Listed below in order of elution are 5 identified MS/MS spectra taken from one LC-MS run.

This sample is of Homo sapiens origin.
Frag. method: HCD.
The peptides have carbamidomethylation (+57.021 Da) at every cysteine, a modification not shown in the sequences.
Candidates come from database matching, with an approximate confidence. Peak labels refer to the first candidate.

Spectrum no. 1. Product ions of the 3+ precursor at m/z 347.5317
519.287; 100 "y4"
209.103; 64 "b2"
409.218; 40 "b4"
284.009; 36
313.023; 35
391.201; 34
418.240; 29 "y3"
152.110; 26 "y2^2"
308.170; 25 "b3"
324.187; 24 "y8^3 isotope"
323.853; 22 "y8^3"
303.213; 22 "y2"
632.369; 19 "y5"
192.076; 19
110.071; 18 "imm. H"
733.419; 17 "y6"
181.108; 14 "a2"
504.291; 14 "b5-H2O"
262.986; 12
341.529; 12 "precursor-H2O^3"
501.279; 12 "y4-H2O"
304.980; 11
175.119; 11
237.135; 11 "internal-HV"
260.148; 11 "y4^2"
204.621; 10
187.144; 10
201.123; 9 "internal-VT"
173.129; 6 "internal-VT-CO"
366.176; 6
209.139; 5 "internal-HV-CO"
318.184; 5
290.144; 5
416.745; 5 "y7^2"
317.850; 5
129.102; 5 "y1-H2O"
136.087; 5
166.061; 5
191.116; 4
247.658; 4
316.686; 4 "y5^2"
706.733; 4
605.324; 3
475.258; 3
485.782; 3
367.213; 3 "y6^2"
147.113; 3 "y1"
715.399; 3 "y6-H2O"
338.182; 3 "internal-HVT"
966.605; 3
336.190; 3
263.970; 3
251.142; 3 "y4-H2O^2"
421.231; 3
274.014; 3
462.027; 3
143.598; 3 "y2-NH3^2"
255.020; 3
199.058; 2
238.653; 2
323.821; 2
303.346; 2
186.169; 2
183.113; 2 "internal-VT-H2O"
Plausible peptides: {"AHVTITDRK": "99%"}
Share of listed intensity explained: 67%; Protein's organism: Homo sapiens; Measured neutral mass: 1039.573 Da

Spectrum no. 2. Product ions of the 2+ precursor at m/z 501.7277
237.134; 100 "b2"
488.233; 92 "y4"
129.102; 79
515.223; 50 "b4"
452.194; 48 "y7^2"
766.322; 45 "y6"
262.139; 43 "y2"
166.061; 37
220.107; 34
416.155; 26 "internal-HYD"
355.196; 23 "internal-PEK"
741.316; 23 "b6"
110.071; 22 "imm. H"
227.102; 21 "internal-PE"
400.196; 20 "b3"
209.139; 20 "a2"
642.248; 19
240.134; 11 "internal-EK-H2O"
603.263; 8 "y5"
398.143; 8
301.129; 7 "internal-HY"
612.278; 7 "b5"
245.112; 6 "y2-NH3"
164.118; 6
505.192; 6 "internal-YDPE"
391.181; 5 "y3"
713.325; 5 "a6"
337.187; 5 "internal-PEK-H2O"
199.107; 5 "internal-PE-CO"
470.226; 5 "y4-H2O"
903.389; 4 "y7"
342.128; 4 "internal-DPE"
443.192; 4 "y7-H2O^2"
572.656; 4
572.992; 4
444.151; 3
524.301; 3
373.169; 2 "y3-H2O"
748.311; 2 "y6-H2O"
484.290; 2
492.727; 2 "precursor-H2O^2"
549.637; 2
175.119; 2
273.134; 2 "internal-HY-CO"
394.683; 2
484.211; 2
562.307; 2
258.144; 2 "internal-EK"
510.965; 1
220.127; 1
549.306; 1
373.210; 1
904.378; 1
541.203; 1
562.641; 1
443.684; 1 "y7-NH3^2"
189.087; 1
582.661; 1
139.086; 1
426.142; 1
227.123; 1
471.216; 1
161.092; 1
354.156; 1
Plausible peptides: {"VHYDPEKD": "99%"}
Share of listed intensity explained: 73%; Protein's organism: Homo sapiens; Measured neutral mass: 1001.441 Da

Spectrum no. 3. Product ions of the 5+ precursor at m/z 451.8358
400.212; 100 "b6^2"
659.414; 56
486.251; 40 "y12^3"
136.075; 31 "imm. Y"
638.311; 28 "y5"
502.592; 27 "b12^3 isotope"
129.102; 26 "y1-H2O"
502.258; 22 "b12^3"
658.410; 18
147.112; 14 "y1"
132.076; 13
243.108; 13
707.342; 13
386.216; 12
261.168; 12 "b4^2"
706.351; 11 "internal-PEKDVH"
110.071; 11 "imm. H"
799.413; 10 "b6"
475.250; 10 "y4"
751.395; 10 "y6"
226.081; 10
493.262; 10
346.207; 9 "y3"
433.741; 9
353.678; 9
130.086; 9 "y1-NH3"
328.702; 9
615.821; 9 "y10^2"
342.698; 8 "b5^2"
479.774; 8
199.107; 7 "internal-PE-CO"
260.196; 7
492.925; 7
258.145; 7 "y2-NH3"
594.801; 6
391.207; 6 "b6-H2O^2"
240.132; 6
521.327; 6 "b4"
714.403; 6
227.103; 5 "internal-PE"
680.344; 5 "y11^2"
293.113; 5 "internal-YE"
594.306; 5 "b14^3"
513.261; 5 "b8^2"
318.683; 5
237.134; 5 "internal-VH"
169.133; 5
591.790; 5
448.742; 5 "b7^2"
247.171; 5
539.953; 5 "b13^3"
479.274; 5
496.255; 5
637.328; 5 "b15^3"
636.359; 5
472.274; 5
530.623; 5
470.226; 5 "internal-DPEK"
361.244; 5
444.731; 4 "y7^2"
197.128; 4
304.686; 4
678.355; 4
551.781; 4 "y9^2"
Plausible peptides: {"RKVHYDPEKDVHIYEAQK": "99%"}
Share of listed intensity explained: 63%; Protein's organism: Homo sapiens; Measured neutral mass: 2254.143 Da

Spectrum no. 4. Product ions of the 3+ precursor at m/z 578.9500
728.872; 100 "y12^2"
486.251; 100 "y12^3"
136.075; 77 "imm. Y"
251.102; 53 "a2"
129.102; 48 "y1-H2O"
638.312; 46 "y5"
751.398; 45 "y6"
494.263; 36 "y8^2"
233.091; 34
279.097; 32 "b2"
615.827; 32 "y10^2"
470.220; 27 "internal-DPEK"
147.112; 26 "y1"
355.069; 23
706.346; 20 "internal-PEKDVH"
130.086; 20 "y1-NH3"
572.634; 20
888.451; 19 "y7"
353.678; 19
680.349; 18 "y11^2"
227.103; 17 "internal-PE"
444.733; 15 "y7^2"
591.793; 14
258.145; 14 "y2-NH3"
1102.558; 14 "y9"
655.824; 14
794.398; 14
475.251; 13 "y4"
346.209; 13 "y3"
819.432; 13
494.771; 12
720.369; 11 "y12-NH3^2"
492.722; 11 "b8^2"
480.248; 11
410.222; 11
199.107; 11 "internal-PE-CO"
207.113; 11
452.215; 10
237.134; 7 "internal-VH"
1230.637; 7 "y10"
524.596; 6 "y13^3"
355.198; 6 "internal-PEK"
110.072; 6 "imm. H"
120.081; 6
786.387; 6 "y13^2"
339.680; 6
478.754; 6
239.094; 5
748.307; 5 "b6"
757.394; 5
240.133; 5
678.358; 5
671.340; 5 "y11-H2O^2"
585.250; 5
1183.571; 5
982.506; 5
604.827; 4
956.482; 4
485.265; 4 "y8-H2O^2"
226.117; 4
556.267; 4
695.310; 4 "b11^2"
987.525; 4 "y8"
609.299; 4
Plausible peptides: {"YDPEKDVHIYEAQK": "90%"}
Share of listed intensity explained: 76%; Protein's organism: Homo sapiens; Measured neutral mass: 1733.828 Da

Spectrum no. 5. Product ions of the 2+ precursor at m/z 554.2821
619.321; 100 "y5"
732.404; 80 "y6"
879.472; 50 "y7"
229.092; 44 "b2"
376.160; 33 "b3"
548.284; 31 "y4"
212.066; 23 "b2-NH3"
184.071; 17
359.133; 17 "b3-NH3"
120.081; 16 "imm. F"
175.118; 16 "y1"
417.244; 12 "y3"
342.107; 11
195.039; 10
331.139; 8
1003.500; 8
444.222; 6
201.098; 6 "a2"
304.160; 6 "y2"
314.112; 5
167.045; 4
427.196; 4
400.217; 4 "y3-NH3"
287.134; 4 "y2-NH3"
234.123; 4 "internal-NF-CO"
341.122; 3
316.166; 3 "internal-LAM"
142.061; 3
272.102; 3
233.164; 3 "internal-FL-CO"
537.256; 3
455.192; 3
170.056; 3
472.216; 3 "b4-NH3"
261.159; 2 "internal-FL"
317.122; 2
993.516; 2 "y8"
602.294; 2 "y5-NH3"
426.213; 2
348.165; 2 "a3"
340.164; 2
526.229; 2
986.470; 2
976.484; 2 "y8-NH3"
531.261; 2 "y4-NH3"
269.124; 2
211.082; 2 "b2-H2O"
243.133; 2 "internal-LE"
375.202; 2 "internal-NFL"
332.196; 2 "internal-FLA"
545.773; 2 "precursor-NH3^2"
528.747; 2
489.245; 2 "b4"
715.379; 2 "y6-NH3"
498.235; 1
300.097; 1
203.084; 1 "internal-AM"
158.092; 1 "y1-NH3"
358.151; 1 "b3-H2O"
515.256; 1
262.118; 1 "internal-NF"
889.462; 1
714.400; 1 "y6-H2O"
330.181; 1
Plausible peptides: {"NNFLAMLER": "99%"}
Share of listed intensity explained: 81%; Protein's organism: Homo sapiens; Measured neutral mass: 1106.550 Da